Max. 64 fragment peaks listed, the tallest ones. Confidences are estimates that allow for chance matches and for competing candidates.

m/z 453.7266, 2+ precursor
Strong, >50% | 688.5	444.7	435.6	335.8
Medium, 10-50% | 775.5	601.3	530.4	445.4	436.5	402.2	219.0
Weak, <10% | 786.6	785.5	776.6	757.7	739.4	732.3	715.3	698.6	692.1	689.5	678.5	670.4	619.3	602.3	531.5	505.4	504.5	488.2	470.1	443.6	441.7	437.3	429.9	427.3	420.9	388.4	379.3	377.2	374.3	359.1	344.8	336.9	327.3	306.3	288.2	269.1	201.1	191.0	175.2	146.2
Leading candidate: MSSAQNLR (confidence 99%)
Chemical formula: C35H63N13O13S
Matched intensity: 75%
Bonds covered: 7 of 7
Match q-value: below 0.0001
Residues the ladder does not order: none
What each peak is: y1 (175.2) | y2 (288.2) | y3 (402.2) | y4 (530.4) | y5 (601.3) | y6 (688.5) | y6(2+) (344.8) | y7 (775.5) | y7(2+) (388.4) | b2 (219.0) | b3 (306.3) | b4 (377.2) | b7 (732.3) | y6-H2O (670.4) | y6-H2O(2+) (335.8) | b4-H2O (359.1) | b7-NH3 (715.3) | a2 (191.0) | p-H2O(2+) (444.7) | y4 iso1 (531.5) | y6 iso1 (689.5) | y7 iso1 (776.6)

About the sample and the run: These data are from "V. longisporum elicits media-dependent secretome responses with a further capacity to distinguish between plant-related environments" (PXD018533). Organism of origin: Verticillium longisporum. Proteolytic enzyme: trypsin. Instrument = LTQ Orbitrap Velos; fragmentation = CID. Fragments were measured at unit resolution, so match them within 0.5 m/z.